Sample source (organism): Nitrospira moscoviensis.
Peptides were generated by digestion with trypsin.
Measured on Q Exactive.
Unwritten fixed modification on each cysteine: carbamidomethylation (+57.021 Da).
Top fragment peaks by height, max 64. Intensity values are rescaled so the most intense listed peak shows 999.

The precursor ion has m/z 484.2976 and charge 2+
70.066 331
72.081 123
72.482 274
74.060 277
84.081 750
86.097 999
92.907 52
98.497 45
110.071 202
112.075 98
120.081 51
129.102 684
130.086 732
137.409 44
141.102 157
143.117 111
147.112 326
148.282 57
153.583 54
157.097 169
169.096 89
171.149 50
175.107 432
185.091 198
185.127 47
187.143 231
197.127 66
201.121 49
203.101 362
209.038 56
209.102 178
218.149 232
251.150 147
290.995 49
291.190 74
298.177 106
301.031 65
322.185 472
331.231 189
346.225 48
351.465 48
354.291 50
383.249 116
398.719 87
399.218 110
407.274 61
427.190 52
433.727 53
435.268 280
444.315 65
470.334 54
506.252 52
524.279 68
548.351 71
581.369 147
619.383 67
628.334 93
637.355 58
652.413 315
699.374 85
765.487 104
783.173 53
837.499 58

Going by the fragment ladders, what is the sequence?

Charge 2+ and m/z 484.2976 put the neutral mass of the precursor at 966.581 Da.

From a start of water plus a proton (19.018), the y ions read from the C-terminal end:
y1 147.112: +128.094 = K
y2 218.149: +71.037 = A
y3 331.231: +113.082 = L/I
y4 444.315: +113.084 = L/I
y5 581.369: +137.054 = H
y6 652.413: +71.044 = A
y7 765.487: +113.074 = L/I
Gap between the last y ion and the whole peptide (MH+): 202.10 = a gap consistent with T + T

Starting from a proton (1.007), the b series reads from the N-terminus:
b2 203.101: +202.094 = tentatively A + M, or T + T, order unknown
b 524.279: +321.178 = a stretch of undetermined residues
b 637.355: +113.076 = L/I
The last b ion falls 312.22 short of MH+ minus water, which corresponds to a stretch of undetermined residues

Combined: [202.094]LAHLLAK. These steps give only the mass of each gap. Mass does not tell L from I, so L stands for either.

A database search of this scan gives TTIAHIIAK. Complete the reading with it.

TT accounts for the 202.094 gap (calc. 202.095).
Peptide mass: 966.586 Da (calculated).

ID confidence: very strong
Assigned peaks:
86.097: L/I immonium
84.081: K-NH3 immonium
130.086: y1-NH3+
129.102: y1-H2O+
322.185: int(IAH)
175.107: a2+
203.101: b2+
147.112: y1+
652.413: y6+
435.268: int(IAHI)
74.060: a1+
218.149: y2+
110.071: H immonium
185.091: b2-H2O+
331.231: y3+
209.102: int(AH)
581.369: y5+
251.150: int(HI)
383.249: y7++
298.177: b3-H2O+
765.487: y7+
291.190: y5++
524.279: b5+
444.315: y4+
637.355: b6+
201.121: y2-NH3+
185.127: int(IA)